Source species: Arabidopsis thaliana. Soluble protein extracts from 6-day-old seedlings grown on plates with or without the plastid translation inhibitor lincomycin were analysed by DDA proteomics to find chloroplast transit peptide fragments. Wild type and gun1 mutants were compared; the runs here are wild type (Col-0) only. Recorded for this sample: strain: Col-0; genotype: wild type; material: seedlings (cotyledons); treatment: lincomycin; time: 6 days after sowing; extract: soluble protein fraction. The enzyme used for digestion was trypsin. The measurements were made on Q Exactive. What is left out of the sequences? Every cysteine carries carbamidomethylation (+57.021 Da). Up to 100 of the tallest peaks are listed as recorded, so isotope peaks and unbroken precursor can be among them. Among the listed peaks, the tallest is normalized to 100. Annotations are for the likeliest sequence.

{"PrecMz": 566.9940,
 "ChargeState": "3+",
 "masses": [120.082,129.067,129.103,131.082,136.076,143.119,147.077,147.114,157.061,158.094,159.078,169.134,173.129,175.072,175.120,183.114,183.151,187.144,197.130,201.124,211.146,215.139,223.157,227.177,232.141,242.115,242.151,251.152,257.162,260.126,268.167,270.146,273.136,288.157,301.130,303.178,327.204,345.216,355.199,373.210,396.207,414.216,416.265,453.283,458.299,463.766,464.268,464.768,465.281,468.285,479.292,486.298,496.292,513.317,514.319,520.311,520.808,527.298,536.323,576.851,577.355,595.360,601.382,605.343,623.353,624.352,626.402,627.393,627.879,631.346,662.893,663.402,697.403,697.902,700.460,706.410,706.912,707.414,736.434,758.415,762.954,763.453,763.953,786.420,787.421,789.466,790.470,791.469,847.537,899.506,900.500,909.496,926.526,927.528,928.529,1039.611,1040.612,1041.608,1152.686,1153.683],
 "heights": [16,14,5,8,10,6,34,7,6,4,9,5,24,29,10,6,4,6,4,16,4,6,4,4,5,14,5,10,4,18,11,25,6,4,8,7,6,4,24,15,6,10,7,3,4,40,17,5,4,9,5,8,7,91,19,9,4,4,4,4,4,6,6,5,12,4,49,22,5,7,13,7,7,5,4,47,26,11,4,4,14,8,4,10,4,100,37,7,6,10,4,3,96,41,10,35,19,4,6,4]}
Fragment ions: 789.466 y7, 926.526 y8, 513.317 y5, 626.402 y6, 706.410 y13^2, 927.528 y8 13C, 463.766 y8^2, 790.470 y7 13C, 1039.611 y9, 147.077 a2, 175.072 b2, 706.912 y13^2 13C, 270.146 b3-18, 173.129 int SL-28, 514.319 y5 13C, 1040.612 y9 13C, 260.126 int SAT, 464.268 y8^2 13C, 201.124 int SL, 373.210 int LSAT, 129.067 int AG, 242.115 int SAT-18, 762.954 y14^2, 662.893 y12^2, 707.414 y13^2 13C2, 928.529 y8 13C2, 414.216 int LHY, 175.120 y1, 136.076 Imm-Y, 251.152 int LH, 520.311 y9^2, 159.078 int SA, 301.130 int HY, 131.082 int SA-28, 763.453 y14^2 13C, 303.178 y3, 697.403 y13-18^2, 791.469 y7 13C2, 416.265 y4, 496.292 y5-17, 215.139 int TL, 187.144 int TL-28, 157.061 b2-18, 183.114 int SL-18, 1152.686 y10, 273.136 int HY-28, 464.768 y8^2 13C2, 697.902 y13-18^2 13C, 242.151 int LAG, 232.141 y2, 288.157 b3, 197.130 int TL-18, 763.953 y14^2 13C2, 465.281 int TLLH, 576.851 y10^2, 158.094 y1-17, 257.162 y5^2, 223.157 int LH-28, 183.151 int LP-28, 527.298 int LLHY, 1153.683 y10 13C, 520.808 y9^2 13C, 577.355 y10^2 13C, 211.146 int LP, 227.177 int LL, 1041.608 y9 13C2, 909.496 y8-17
Match: SSLSATLLHYLPLAGR (prob. 99%)
Elemental formula: C77H127N21O22; Calculated mass: 1697.9465 Da; Precursor mass error: +8.1 ppm; Explained intensity: 82%; Residues the ladder does not order: A5-T6